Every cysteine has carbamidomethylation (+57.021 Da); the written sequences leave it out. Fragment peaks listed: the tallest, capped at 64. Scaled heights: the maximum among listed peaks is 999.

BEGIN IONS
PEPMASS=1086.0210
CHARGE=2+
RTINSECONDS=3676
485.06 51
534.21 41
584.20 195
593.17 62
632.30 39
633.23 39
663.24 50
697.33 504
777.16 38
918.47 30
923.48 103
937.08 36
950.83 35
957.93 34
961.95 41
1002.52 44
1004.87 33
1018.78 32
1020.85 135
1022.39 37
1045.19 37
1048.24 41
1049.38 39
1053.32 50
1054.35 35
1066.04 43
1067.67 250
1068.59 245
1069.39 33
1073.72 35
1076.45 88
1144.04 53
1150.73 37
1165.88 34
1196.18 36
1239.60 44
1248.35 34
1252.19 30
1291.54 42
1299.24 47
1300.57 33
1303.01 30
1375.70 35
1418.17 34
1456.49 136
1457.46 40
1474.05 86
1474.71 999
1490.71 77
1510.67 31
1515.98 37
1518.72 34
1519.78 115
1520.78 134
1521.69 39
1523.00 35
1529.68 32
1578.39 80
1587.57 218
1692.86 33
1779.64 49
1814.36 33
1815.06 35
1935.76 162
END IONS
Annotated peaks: y6 593.17, y8 777.16, y14 1474.71, y15 1587.57, b6 485.06, b7 584.20, b8 697.33, b10 923.48, b17 1692.86, b18 1779.64, b20 1935.76, y14-H2O 1456.49
Possible sequences:
#1 DAVAAGVIPENLDEALNSGVCG [low]
#2 DAVAAGVIPENIDEALNSGVCG [low]
Leucine and isoleucine cannot be told apart here.

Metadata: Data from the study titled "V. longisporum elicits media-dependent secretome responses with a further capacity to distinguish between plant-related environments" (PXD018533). Sample: Verticillium longisporum. The study compares the secreted proteins (exoproteome) of the vascular plant pathogen Verticillium longisporum grown in different media, including non-plant media, pectin-rich simulated xylem medium and xylem sap extracted from Brassica napus. Pre-grown mycelium was shifted into each medium for four days, and supernatant proteins were analysed by gel-based label-free LC-MS/MS. Experimental condition: strain: Vl43; material: culture supernatant (exoproteome); medium: simulated xylem medium; time: 4 days in test medium after 4 days pre-culture. Enzymatic digestion was performed using trypsin. Mass spectrometer LTQ Orbitrap Velos, fragmentation CID. Fragment m/z values are accurate only to about 0.5.